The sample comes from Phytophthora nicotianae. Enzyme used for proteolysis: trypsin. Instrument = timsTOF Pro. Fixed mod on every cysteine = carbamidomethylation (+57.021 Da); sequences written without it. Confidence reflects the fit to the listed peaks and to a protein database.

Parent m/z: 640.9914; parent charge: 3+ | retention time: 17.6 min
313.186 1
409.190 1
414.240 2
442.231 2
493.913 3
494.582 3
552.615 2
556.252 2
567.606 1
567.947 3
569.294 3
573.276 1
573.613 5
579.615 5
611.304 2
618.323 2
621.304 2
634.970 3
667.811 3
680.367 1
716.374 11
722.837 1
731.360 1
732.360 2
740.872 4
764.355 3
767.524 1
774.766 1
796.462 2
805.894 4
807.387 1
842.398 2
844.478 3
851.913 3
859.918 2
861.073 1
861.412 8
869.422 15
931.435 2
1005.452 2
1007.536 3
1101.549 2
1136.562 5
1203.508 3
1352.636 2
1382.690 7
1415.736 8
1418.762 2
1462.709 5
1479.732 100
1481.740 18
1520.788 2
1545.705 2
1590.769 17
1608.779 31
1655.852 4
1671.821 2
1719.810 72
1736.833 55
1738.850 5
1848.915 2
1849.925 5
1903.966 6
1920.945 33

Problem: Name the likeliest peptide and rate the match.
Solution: ALQEPM[+15.9949]VEYKPSFHTK [99%]

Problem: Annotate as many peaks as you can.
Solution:
* 313.19 = b3
* 442.23 = b4
* 579.62 = y14^3+
* 618.32 = y10^2+
* 716.37 = y6
* 731.36 = y12-18^2+
* 844.48 = y7
* 859.92 = y14-18^2+
* 1007.54 = y8
* 1136.56 = y9
* 1382.69 = y11
* 1415.74 = y12-64
* 1462.71 = y12-17
* 1479.73 = y12
* 1590.77 = y13-18
* 1608.78 = y13
* 1719.81 = y14-17
* 1736.83 = y14
* 1849.93 = y15
* 1920.95 = precursor